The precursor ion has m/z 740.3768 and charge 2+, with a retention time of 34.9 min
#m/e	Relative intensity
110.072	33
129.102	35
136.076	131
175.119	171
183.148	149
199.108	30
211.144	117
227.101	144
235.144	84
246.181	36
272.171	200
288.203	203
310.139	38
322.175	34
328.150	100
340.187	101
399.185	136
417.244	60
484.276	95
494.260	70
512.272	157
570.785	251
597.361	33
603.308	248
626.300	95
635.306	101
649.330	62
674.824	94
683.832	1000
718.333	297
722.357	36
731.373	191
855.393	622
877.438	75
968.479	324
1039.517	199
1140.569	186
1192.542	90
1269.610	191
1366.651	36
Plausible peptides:
1. LPETALHDGEELR | confident, 99%
Share of listed intensity explained: 91%; Backbone bonds with an ion: 11 of 12; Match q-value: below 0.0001; Organism: Paracoccus denitrificans; Observed mass: 1478.739 Da; Order not fixed by the main ion series: G9-E10
Explained peaks:
* 110.072 = imm(H)
* 175.119 = y1
* 183.148 = a2
* 199.108 = int(PE-CO)
* 211.144 = b2
* 227.101 = int(PE)
* 288.203 = y2
* 310.139 = int(PET-H2O)
* 322.175 = b3-H2O
* 328.150 = int(PET)
* 340.187 = b3
* 399.185 = int(PETA)
* 417.244 = y3
* 484.276 = a5
* 494.260 = b5-H2O
* 512.272 = b5
* 570.785 = y10^2
* 603.308 = y5
* 626.300 = y11-H2O^2
* 635.306 = y11^2
* 649.330 = int(PETALH)
* 674.824 = y12-H2O^2
* 683.832 = y12^2
* 718.333 = y6
* 731.373 = precursor-H2O^2
* 855.393 = y7
* 877.438 = b8
* 968.479 = y8
* 1039.517 = y9
* 1140.569 = y10
* 1192.542 = b11
* 1269.610 = y11
* 1366.651 = y12

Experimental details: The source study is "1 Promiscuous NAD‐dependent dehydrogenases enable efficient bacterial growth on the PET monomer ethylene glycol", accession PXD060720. The biological source of the sample is Paracoccus denitrificans SD1. The sample: material: cells. Peptides were generated by digestion with trypsin. Which instrument and fragmentation? Orbitrap Exploris 480 and HCD.